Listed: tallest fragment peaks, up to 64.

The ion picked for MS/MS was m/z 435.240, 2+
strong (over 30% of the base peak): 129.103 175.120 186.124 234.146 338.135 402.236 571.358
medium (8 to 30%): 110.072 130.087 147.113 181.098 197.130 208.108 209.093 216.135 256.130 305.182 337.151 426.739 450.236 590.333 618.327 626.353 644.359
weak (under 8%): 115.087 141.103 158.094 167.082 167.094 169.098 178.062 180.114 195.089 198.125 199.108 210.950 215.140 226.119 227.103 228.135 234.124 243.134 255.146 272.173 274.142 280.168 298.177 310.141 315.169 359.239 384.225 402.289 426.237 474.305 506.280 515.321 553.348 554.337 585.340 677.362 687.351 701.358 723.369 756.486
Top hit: QPELPASK, 99%
Modified residues: none
Chemical formula: C38H64N10O13
Calculated monoisotopic mass: 868.4654 Da
Protein: Dynein axonemal assembly factor 8 (DNAAF8, Q8IYS4)
Location: 448-455
Species: Homo sapiens
Measured neutral mass: 868.465 Da
Order not shown by the fragments: Q1-P2
Peak annotations:
129.103,y1-H2O
402.236,y4
338.135,b3-NH3
234.146,y2
209.093,b2-NH3
208.108,b2-H2O
450.236,b4-H2O
147.113,y1
130.087,y1-NH3
216.135,y2-H2O
256.130,int(PAS)
305.182,y3
618.327,b6-H2O
626.353,y6-H2O
644.359,y6
337.151,b3-H2O
384.225,y4-H2O
426.237,parent-H2O^2
169.098,int(PA)
515.321,y5
199.108,int(PE-CO)
215.140,int(EL-CO)
226.119,b2
141.103,int(PA-CO)
227.103,int(PE)
723.369,b7
243.134,int(EL)
198.125,a2

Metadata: This one is from Homo sapiens. The fragmentation method was HCD.